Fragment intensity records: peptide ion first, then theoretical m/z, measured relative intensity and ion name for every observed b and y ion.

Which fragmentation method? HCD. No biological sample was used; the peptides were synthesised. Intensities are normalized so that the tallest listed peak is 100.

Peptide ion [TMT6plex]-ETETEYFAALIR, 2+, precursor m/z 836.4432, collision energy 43
mz: 175.119, relInt: 100, ion: y1
mz: 288.203, relInt: 13, ion: y2
mz: 359.213, relInt: 46, ion: b1
mz: 401.287, relInt: 8, ion: y3
mz: 460.260, relInt: 13, ion: b2
mz: 472.324, relInt: 8, ion: y4
mz: 543.361, relInt: 7, ion: y5
mz: 589.303, relInt: 18, ion: b3
mz: 690.351, relInt: 11, ion: b4
mz: 819.393, relInt: 59, ion: b5
mz: 853.493, relInt: 13, ion: y7
mz: 982.457, relInt: 36, ion: b6
mz: 1083.583, relInt: 8, ion: y9
mz: 1129.525, relInt: 9, ion: b7
mz: 1200.562, relInt: 7, ion: b8
mz: 1212.626, relInt: 2, ion: y10
mz: 1271.599, relInt: 3, ion: b9
mz: 1313.674, relInt: 5, ion: y11

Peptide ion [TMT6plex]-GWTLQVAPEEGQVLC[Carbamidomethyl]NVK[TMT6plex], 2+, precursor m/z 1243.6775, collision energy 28
mz: 287.192, relInt: 2, ion: b1
mz: 376.276, relInt: 26, ion: y1
mz: 473.271, relInt: 9, ion: b2
mz: 475.344, relInt: 9, ion: y2
mz: 574.319, relInt: 16, ion: b3
mz: 589.387, relInt: 9, ion: y3
mz: 687.403, relInt: 25, ion: b4
mz: 749.418, relInt: 15, ion: y4
mz: 751.398, relInt: 2, ion: y11(2+)
mz: 786.916, relInt: 1, ion: y12(2+)
mz: 815.461, relInt: 45, ion: b5
mz: 862.502, relInt: 15, ion: y5
mz: 914.530, relInt: 74, ion: b6
mz: 961.570, relInt: 7, ion: y6
mz: 985.567, relInt: 100, ion: b7
mz: 1089.629, relInt: 2, ion: y7
mz: 1146.650, relInt: 14, ion: y8
mz: 1211.662, relInt: 7, ion: b9
mz: 1275.693, relInt: 7, ion: y9
mz: 1340.705, relInt: 10, ion: b10
mz: 1397.726, relInt: 2, ion: b11
mz: 1404.735, relInt: 2, ion: y10
mz: 1501.788, relInt: 61, ion: y11
mz: 1525.785, relInt: 3, ion: b12
mz: 1572.825, relInt: 32, ion: y12
mz: 1624.853, relInt: 4, ion: b13
mz: 1671.894, relInt: 10, ion: y13
mz: 1737.937, relInt: 2, ion: b14
mz: 1799.952, relInt: 3, ion: y14
mz: 1913.036, relInt: 2, ion: y15

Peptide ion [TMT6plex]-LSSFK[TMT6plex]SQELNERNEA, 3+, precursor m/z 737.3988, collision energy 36
mz: 219.098, relInt: 2, ion: y2
mz: 333.140, relInt: 4, ion: y3
mz: 343.254, relInt: 46, ion: b1
mz: 430.286, relInt: 22, ion: b2
mz: 489.242, relInt: 41, ion: y4
mz: 511.326, relInt: 48, ion: b5(2+)
mz: 517.318, relInt: 18, ion: b3
mz: 554.842, relInt: 21, ion: b6(2+)
mz: 618.284, relInt: 9, ion: y5
mz: 618.871, relInt: 33, ion: b7(2+)
mz: 664.387, relInt: 13, ion: b4
mz: 683.393, relInt: 100, ion: b8(2+)
mz: 739.935, relInt: 45, ion: b9(2+)
mz: 773.905, relInt: 16, ion: y11(2+)
mz: 796.956, relInt: 39, ion: b10(2+)
mz: 845.411, relInt: 28, ion: y7
mz: 861.477, relInt: 42, ion: b11(2+)
mz: 890.955, relInt: 12, ion: y13(2+)
mz: 934.471, relInt: 48, ion: y14(2+)
mz: 974.454, relInt: 13, ion: y8
mz: 1102.512, relInt: 10, ion: y9
mz: 1189.544, relInt: 17, ion: y10

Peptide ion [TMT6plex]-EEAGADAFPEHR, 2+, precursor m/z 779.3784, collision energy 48
mz: 175.119, relInt: 100, ion: y1
mz: 312.178, relInt: 64, ion: y2
mz: 359.213, relInt: 56, ion: b1
mz: 488.255, relInt: 50, ion: b2
mz: 538.273, relInt: 15, ion: y4
mz: 559.292, relInt: 21, ion: b3
mz: 616.314, relInt: 25, ion: b4
mz: 685.342, relInt: 3, ion: y5
mz: 687.351, relInt: 14, ion: b5
mz: 756.379, relInt: 24, ion: y6
mz: 802.378, relInt: 87, ion: b6
mz: 873.415, relInt: 18, ion: b7
mz: 1020.484, relInt: 4, ion: b8

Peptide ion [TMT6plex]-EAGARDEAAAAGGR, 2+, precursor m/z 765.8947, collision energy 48
mz: 175.119, relInt: 97, ion: y1
mz: 232.140, relInt: 16, ion: y2
mz: 289.162, relInt: 26, ion: y3
mz: 359.213, relInt: 100, ion: b1
mz: 360.199, relInt: 28, ion: y4
mz: 430.250, relInt: 38, ion: b2
mz: 431.236, relInt: 28, ion: y5
mz: 479.743, relInt: 25, ion: b7(2+)
mz: 487.271, relInt: 34, ion: b3
mz: 502.273, relInt: 28, ion: y6
mz: 515.262, relInt: 21, ion: b8(2+)
mz: 550.780, relInt: 30, ion: b9(2+)
mz: 551.273, relInt: 14, ion: y12(2+)
mz: 558.308, relInt: 48, ion: b4
mz: 573.310, relInt: 59, ion: y7
mz: 586.299, relInt: 17, ion: b10(2+)
mz: 586.792, relInt: 31, ion: y13(2+)
mz: 621.817, relInt: 6, ion: b11(2+)
mz: 702.353, relInt: 77, ion: y8
mz: 817.380, relInt: 35, ion: y9
mz: 829.437, relInt: 12, ion: b6
mz: 958.479, relInt: 6, ion: b7
mz: 1356.671, relInt: 11, ion: b13

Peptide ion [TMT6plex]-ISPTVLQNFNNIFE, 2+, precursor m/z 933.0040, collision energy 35
mz: 148.060, relInt: 5, ion: y1
mz: 295.129, relInt: 15, ion: y2
mz: 343.254, relInt: 24, ion: b1
mz: 430.286, relInt: 24, ion: b2
mz: 628.387, relInt: 34, ion: b4
mz: 727.455, relInt: 100, ion: b5
mz: 840.539, relInt: 65, ion: b6
mz: 968.598, relInt: 40, ion: b7
mz: 1082.641, relInt: 23, ion: b8
mz: 1229.709, relInt: 8, ion: b9
mz: 1343.752, relInt: 3, ion: b10

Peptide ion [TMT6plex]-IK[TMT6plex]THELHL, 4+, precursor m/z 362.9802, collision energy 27
mz: 132.102, relInt: 30, ion: y1
mz: 269.161, relInt: 18, ion: y2
mz: 313.544, relInt: 13, ion: b4(3+)
mz: 324.677, relInt: 8, ion: y5(2+)
mz: 343.254, relInt: 6, ion: b1
mz: 350.760, relInt: 40, ion: b2(2+)
mz: 356.559, relInt: 24, ion: b5(3+)
mz: 382.245, relInt: 11, ion: y3
mz: 394.253, relInt: 10, ion: b6(3+)
mz: 401.284, relInt: 58, ion: b3(2+)
mz: 439.940, relInt: 23, ion: b7(3+)
mz: 469.813, relInt: 32, ion: b4(2+)
mz: 511.287, relInt: 14, ion: y4
mz: 534.334, relInt: 100, ion: b5(2+)
mz: 590.876, relInt: 86, ion: b6(2+)
mz: 648.346, relInt: 5, ion: y5

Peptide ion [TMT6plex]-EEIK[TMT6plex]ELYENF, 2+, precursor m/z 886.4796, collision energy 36
mz: 166.086, relInt: 6, ion: y1
mz: 280.129, relInt: 6, ion: y2
mz: 359.213, relInt: 22, ion: b1
mz: 488.255, relInt: 51, ion: b2
mz: 544.324, relInt: 100, ion: b5(2+)
mz: 600.866, relInt: 81, ion: b6(2+)
mz: 682.397, relInt: 66, ion: b7(2+)
mz: 746.919, relInt: 80, ion: b8(2+)
mz: 803.940, relInt: 60, ion: b9(2+)
mz: 958.597, relInt: 12, ion: b4
mz: 1087.640, relInt: 20, ion: b5
mz: 1171.620, relInt: 14, ion: y7
mz: 1200.724, relInt: 13, ion: b6
mz: 1284.704, relInt: 8, ion: y8
mz: 1363.787, relInt: 7, ion: b7
mz: 1413.746, relInt: 6, ion: y9
mz: 1492.830, relInt: 4, ion: b8

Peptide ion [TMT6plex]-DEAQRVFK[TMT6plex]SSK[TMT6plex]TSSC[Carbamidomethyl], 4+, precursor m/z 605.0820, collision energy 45
mz: 179.048, relInt: 84, ion: y1
mz: 266.081, relInt: 29, ion: y2
mz: 345.197, relInt: 100, ion: b1
mz: 353.113, relInt: 3, ion: y3
mz: 415.222, relInt: 17, ion: b5(2+)
mz: 454.160, relInt: 1, ion: y4
mz: 474.240, relInt: 74, ion: b2
mz: 478.282, relInt: 2, ion: b8(3+)
mz: 536.303, relInt: 2, ion: b10(3+)
mz: 538.290, relInt: 2, ion: b7(2+)
mz: 545.277, relInt: 45, ion: b3
mz: 648.696, relInt: 4, ion: y13(3+)
mz: 671.874, relInt: 3, ion: y8(2+)
mz: 673.335, relInt: 16, ion: b4
mz: 691.710, relInt: 5, ion: y14(3+)
mz: 745.408, relInt: 10, ion: y9(2+)
mz: 794.942, relInt: 6, ion: y10(2+)
mz: 803.951, relInt: 3, ion: b10(2+)
mz: 811.418, relInt: 5, ion: y5
mz: 829.437, relInt: 2, ion: b5
mz: 898.450, relInt: 4, ion: y6
mz: 928.505, relInt: 3, ion: b6
mz: 985.482, relInt: 8, ion: y7
mz: 1075.573, relInt: 4, ion: b7

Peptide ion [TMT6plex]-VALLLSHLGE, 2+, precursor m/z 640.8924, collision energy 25
mz: 148.060, relInt: 2, ion: y1
mz: 205.082, relInt: 1, ion: y2
mz: 318.166, relInt: 5, ion: y3
mz: 329.239, relInt: 2, ion: b1
mz: 455.225, relInt: 7, ion: y4
mz: 482.313, relInt: 78, ion: b7(2+)
mz: 513.360, relInt: 3, ion: b3
mz: 538.855, relInt: 100, ion: b8(2+)
mz: 542.257, relInt: 8, ion: y5
mz: 567.366, relInt: 38, ion: b9(2+)
mz: 626.444, relInt: 6, ion: b4
mz: 655.341, relInt: 2, ion: y6
mz: 739.528, relInt: 9, ion: b5
mz: 826.560, relInt: 18, ion: b6
mz: 952.546, relInt: 2, ion: y9
mz: 963.619, relInt: 5, ion: b7

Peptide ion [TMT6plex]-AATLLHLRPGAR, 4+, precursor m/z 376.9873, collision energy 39
mz: 175.119, relInt: 31, ion: y1
mz: 200.619, relInt: 5, ion: y4(2+)
mz: 246.156, relInt: 3, ion: y2
mz: 269.496, relInt: 23, ion: y7(3+)
mz: 278.669, relInt: 8, ion: y5(2+)
mz: 301.207, relInt: 63, ion: b1
mz: 303.178, relInt: 6, ion: y3
mz: 335.211, relInt: 51, ion: y6(2+)
mz: 372.244, relInt: 93, ion: b2
mz: 400.230, relInt: 65, ion: y4
mz: 403.741, relInt: 76, ion: y7(2+)
mz: 460.283, relInt: 35, ion: y8(2+)
mz: 473.292, relInt: 100, ion: b3
mz: 475.305, relInt: 3, ion: b7(2+)
mz: 516.825, relInt: 6, ion: y9(2+)
mz: 556.331, relInt: 1, ion: y5
mz: 567.349, relInt: 2, ion: y10(2+)
mz: 586.376, relInt: 16, ion: b4
mz: 602.867, relInt: 1, ion: y11(2+)
mz: 669.415, relInt: 2, ion: y6
mz: 699.460, relInt: 2, ion: b5

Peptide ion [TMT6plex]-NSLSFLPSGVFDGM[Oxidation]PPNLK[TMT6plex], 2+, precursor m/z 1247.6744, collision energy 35
mz: 344.213, relInt: 8, ion: b1
mz: 376.276, relInt: 22, ion: y1
mz: 431.245, relInt: 15, ion: b2
mz: 489.360, relInt: 9, ion: y2
mz: 544.329, relInt: 19, ion: b3
mz: 603.403, relInt: 5, ion: y3
mz: 631.361, relInt: 30, ion: b4
mz: 700.456, relInt: 11, ion: y4
mz: 778.430, relInt: 63, ion: b5
mz: 797.508, relInt: 100, ion: y5
mz: 802.421, relInt: 1, ion: y13(2+)
mz: 891.514, relInt: 80, ion: b6
mz: 944.544, relInt: 2, ion: y6
mz: 988.567, relInt: 2, ion: b7
mz: 1001.565, relInt: 13, ion: y7
mz: 1075.599, relInt: 4, ion: b8
mz: 1116.592, relInt: 3, ion: y8
mz: 1132.620, relInt: 5, ion: b9
mz: 1231.688, relInt: 9, ion: b10
mz: 1263.661, relInt: 4, ion: y9
mz: 1378.757, relInt: 3, ion: b11
mz: 1419.750, relInt: 2, ion: y11
mz: 1493.784, relInt: 13, ion: b12
mz: 1506.782, relInt: 1, ion: y12
mz: 1550.805, relInt: 7, ion: b13
mz: 1603.835, relInt: 11, ion: y13
mz: 1697.841, relInt: 3, ion: b14

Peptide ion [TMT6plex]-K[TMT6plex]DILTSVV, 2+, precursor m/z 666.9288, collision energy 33
mz: 217.155, relInt: 6, ion: y2
mz: 464.815, relInt: 28, ion: b4(2+)
mz: 515.339, relInt: 38, ion: b5(2+)
mz: 558.855, relInt: 100, ion: b6(2+)
mz: 587.428, relInt: 1, ion: b1
mz: 608.389, relInt: 71, ion: b7(2+)
mz: 702.455, relInt: 3, ion: b2
mz: 815.539, relInt: 2, ion: b3
mz: 928.623, relInt: 3, ion: b4
mz: 1029.671, relInt: 2, ion: b5
mz: 1116.703, relInt: 2, ion: b6